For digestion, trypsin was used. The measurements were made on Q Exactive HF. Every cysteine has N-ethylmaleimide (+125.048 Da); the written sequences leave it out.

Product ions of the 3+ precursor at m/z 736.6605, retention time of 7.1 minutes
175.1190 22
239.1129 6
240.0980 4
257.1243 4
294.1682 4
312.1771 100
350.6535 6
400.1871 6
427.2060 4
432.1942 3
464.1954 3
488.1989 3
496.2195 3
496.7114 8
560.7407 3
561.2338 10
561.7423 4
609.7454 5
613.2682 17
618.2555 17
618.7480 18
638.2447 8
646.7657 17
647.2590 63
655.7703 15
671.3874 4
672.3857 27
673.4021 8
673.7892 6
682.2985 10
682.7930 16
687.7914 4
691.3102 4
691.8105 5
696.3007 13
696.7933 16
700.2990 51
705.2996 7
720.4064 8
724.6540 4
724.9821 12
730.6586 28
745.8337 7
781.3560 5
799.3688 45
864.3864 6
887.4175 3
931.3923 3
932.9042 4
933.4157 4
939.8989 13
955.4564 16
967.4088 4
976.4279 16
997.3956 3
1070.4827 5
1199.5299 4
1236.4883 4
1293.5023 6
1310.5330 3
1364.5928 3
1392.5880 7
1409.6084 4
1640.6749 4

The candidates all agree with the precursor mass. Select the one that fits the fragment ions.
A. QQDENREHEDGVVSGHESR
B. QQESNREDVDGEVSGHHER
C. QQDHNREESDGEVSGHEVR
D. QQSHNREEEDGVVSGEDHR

D

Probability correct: 0.99
Peaks accounted for: 175.1190 -> y1, 239.1129 -> b2-H2O, 240.0980 -> b2-NH3, 257.1243 -> b2, 294.1682 -> y2-H2O, 312.1771 -> y2, 350.6535 -> y6++, 400.1871 -> y7++, 427.2060 -> y3, 432.1942 -> b7-NH3++, 496.2195 -> b8-H2O++, 496.7114 -> b8-NH3++, 560.7407 -> b9-H2O++, 561.2338 -> b9-NH3++, 613.2682 -> y5, 618.2555 -> b10-H2O++, 618.7480 -> b10-NH3++, 646.7657 -> b11-H2O++, 647.2590 -> b11-NH3++, 655.7703 -> b11++, 696.3007 -> b12-H2O++, 696.7933 -> b12-NH3++, 700.2990 -> y6, 705.2996 -> b12++, 730.6586 -> prec-H2O+++, 745.8337 -> b13-H2O++, 781.3560 -> y7-H2O, 799.3688 -> y7, 864.3864 -> y15++, 932.9042 -> y16++, 939.8989 -> b17-H2O++, 955.4564 -> y9, 976.4279 -> y17++, 1070.4827 -> y10, 1199.5299 -> y11, 1236.4883 -> b10-NH3, 1293.5023 -> b11-NH3, 1310.5330 -> b11, 1409.6084 -> b12